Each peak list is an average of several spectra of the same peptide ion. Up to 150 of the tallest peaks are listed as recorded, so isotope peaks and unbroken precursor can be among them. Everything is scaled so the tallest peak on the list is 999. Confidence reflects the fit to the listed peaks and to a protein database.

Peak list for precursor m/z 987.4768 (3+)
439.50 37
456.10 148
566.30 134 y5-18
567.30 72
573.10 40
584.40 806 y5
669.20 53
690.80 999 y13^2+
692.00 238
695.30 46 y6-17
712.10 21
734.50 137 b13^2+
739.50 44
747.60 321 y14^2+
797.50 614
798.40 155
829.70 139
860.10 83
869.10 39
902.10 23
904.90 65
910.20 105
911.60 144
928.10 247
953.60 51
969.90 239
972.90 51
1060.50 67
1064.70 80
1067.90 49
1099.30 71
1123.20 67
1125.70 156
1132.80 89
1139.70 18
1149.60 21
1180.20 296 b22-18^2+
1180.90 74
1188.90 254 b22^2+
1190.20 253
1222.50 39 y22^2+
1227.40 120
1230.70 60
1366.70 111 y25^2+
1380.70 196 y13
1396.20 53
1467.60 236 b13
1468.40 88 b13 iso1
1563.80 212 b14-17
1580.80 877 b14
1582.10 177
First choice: EVNSSFGEIFDELLPGNSAELQPPENK, weak

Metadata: Sample origin: Schizosaccharomyces pombe. The technique used to fragment the peptides was CID. Fragment tolerance: 0.5 m/z.